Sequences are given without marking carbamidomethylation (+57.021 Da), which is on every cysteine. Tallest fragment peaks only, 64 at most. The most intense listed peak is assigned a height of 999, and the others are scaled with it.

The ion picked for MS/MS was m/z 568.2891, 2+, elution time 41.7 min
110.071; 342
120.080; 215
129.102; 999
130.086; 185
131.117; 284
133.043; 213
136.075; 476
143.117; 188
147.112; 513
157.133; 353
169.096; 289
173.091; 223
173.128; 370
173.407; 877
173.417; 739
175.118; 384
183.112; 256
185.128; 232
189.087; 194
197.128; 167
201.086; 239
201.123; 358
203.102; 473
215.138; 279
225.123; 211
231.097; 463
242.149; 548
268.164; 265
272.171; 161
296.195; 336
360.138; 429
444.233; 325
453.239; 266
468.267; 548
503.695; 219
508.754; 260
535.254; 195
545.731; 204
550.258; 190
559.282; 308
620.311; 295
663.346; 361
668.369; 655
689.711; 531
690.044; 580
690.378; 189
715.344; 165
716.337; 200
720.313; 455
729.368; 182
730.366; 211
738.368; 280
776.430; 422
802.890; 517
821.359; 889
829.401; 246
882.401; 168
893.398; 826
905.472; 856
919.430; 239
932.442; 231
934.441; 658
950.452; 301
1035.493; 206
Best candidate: TEELKEQMK (very high, 99%)
Modifications: none; Elemental formula: C47H82N12O18S; Mass error: +4.0 ppm; Explained intensity: 26%; Cleavages seen: 5 of 8; Protein: Structural maintenance of chromosomes protein 1A (SMC1A, Q14683); Species: Homo sapiens; Observed mass: 1134.564 Da; Termini: one end was not made by the enzyme; Order not fixed by the main ion series: T1-E2, E6-M8
Annotation:
y1+	147.112
y4+	535.254
y5+	663.346
y6+	776.430
y7+	905.472
y7++	453.239
b2+	231.097
b3+	360.138
y1-H2O+	129.102
y1-NH3+	130.086
y7-H2O++	444.233
y8-H2O++	508.754
a2+	203.102
parent-H2O++	559.282

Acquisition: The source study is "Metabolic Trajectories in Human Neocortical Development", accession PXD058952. The sample analysed here came from Homo sapiens. Protein cleavage by trypsin. Which instrument and fragmentation? Orbitrap Fusion and HCD.